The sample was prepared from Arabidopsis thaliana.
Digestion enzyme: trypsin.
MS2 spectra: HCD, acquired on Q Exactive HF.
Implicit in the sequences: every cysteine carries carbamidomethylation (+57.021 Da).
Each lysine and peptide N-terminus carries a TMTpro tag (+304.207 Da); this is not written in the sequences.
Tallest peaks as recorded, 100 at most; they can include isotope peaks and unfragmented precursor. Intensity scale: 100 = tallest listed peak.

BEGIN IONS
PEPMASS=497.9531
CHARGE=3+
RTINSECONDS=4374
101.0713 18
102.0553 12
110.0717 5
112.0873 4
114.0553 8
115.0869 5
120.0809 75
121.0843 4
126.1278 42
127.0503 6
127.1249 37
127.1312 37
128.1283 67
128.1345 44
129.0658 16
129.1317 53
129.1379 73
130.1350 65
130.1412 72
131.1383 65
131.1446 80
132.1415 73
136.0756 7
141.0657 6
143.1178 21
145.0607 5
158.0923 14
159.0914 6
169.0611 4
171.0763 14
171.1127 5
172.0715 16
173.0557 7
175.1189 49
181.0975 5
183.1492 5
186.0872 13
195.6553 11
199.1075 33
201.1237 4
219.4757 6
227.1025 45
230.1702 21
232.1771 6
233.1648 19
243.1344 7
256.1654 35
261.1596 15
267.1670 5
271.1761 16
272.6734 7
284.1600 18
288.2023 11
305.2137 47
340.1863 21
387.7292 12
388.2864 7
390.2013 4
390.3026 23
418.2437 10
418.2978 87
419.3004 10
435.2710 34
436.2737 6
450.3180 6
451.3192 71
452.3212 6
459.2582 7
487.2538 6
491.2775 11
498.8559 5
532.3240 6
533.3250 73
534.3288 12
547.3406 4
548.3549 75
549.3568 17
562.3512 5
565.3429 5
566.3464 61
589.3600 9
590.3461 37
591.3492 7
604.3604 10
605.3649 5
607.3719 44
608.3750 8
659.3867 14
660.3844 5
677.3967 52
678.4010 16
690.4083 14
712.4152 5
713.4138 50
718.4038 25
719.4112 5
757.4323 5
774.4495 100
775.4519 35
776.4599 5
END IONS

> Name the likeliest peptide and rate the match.
LDGQPELFIR
Certainty: 99%

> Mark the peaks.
{"101.0713": "imm Q", "102.0553": "imm E", "112.0873": "imm R-NH3", "120.0809": "imm F", "121.0843": "imm F+i", "126.1278": "reporter", "127.1249": "reporter", "127.1312": "reporter", "128.1283": "reporter", "128.1345": "reporter", "129.1317": "reporter", "129.1379": "reporter", "130.1350": "reporter", "130.1412": "reporter", "131.1383": "reporter", "131.1446": "reporter", "132.1415": "reporter", "145.0607": "internal DG-CO", "158.0923": "y1-NH3", "173.0557": "internal DG", "175.1189": "y1", "186.0872": "internal GQ", "199.1075": "internal PE-CO", "227.1025": "internal PE", "233.1648": "internal LF-CO", "243.1344": "internal EL", "261.1596": "internal LF", "271.1761": "y2-NH3", "288.2023": "y2", "305.2137": "whole tag", "340.1863": "internal PEL", "387.7292": "y6(2+)", "390.2013": "internal ELF", "390.3026": "a1", "418.2437": "y3-NH3", "418.2978": "b1", "419.3004": "b1+i", "435.2710": "y3", "436.2737": "y3+i", "487.2538": "internal PELF", "533.3250": "b2", "534.3288": "b2+i", "548.3549": "y4", "549.3568": "y4+i", "562.3512": "a3", "590.3461": "b3", "591.3492": "b3+i", "659.3867": "y5-H2O", "660.3844": "y5-H2O+i", "677.3967": "y5", "678.4010": "y5+i", "690.4083": "a4", "718.4038": "b4", "719.4112": "b4+i", "774.4495": "y6", "775.4519": "y6+i", "776.4599": "y6+2i"}

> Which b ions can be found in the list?
b1, b2, b3 and b4.

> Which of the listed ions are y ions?
y1, y2, y3, y4, y5 and y6.

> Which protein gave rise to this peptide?
Heat shock protein 90-1 (HSP90-1, P27323), residues 57 to 66; the same sequence is also encoded elsewhere (other genes: 4).

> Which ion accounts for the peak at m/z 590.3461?
The peak at m/z 590.3461 is the ion b3, which here means the first 3 residues (LDG), charge 1+.